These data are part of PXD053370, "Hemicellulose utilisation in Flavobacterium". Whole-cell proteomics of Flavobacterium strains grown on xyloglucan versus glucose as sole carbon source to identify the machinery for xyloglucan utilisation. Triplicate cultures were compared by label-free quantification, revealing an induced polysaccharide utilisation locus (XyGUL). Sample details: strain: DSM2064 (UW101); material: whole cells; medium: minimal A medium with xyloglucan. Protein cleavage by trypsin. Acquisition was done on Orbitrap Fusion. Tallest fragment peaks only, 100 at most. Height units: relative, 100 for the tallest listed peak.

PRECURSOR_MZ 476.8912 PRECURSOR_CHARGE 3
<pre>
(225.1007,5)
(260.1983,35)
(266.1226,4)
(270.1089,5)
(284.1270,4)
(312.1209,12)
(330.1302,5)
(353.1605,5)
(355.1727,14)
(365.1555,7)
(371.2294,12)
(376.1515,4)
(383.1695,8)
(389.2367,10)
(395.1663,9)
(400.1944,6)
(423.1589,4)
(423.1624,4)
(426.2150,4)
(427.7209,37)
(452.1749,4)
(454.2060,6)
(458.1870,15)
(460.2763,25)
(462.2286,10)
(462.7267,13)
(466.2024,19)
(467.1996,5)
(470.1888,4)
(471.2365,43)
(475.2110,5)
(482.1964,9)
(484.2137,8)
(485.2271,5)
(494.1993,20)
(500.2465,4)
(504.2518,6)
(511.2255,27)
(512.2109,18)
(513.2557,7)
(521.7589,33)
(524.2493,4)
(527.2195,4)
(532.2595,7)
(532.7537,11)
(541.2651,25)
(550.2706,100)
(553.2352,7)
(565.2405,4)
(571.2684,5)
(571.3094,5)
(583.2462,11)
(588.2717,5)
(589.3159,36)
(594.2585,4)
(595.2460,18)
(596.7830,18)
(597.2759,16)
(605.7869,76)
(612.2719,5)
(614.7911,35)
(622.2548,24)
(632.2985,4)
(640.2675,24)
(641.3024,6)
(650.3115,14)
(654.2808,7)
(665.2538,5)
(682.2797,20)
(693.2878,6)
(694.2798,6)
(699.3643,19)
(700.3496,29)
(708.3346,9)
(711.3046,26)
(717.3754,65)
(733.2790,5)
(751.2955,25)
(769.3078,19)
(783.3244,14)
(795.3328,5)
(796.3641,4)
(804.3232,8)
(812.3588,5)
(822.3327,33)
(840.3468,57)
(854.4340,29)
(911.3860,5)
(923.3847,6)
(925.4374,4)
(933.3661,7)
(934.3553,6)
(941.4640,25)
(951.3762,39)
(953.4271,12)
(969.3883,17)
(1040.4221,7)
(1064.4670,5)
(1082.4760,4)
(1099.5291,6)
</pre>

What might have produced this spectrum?
EAEGTSHQEAELK [confident]

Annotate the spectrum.
260.20 (y2) | 389.24 (y3) | 460.28 (y4) | 589.32 (y5) | 717.38 (y6) | 854.43 (y7) | 427.72 (y7++) | 941.46 (y8) | 471.24 (y8++) | 521.76 (y9++) | 1099.53 (y10) | 550.27 (y10++) | 614.79 (y11++) | 650.31 (y12++) | 330.13 (b3) | 840.35 (b8) | 969.39 (b9) | 1040.42 (b10) | 371.23 (y3-H2O) | 571.31 (y5-H2O) | 699.36 (y6-H2O) | 700.35 (y6-NH3) | 462.23 (y8-H2O++) | 462.73 (y8-NH3++) | 541.27 (y10-H2O++) | 605.79 (y11-H2O++) | 641.30 (y12-H2O++) | 312.12 (b3-H2O) | 470.19 (b5-H2O) | 694.28 (b7-H2O) | 822.33 (b8-H2O) | 951.38 (b9-H2O) | 266.12 (int HQ) | 395.17 (int HQE) | 454.21 (int TSHQ) | 458.19 (int QEAE) | 466.20 (int HQEA) | 482.20 (int SHQE)